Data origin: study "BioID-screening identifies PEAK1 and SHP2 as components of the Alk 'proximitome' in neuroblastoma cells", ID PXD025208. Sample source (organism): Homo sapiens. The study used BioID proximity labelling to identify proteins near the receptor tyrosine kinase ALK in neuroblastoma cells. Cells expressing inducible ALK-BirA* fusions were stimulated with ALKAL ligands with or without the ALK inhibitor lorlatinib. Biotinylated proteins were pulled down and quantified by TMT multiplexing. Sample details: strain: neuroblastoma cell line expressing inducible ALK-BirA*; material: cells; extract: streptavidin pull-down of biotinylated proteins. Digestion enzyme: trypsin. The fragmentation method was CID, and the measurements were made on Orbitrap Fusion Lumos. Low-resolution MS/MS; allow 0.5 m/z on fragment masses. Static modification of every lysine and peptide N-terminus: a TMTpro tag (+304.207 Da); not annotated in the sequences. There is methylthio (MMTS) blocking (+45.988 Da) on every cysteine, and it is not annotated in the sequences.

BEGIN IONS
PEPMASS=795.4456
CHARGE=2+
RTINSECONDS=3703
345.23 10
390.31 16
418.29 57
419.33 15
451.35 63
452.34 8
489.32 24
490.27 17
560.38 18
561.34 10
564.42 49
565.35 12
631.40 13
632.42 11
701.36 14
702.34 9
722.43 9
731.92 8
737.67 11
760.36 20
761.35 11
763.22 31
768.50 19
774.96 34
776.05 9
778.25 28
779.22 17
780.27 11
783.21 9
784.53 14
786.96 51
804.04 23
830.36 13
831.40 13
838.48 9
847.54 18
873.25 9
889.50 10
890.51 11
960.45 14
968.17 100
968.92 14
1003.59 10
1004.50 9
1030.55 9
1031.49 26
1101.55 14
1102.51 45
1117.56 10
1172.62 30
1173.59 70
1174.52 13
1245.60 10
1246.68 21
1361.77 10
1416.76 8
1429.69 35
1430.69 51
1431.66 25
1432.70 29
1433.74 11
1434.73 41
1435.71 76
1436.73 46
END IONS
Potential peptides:
- LAAAEENIEVAR (99%)
Molecular formula: C62[13C]7H117N17[15N]2O23; Intensity explained: 20%; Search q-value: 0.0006; Residues whose order the peaks leave open: I8-E9, V10-R12
Interpreted peaks:
- y3, 345.23
- a1, 390.31
- b1, 418.29
- b1 isotope, 419.33
- b2, 489.32
- b3, 560.38
- b4, 631.40
- y6, 701.36
- b5, 760.36
- b5 isotope, 761.35
- y7, 830.36
- b6, 889.50
- b7, 1003.59
- y9, 1030.55
- y10, 1101.55
- y11, 1172.62
- b9, 1245.60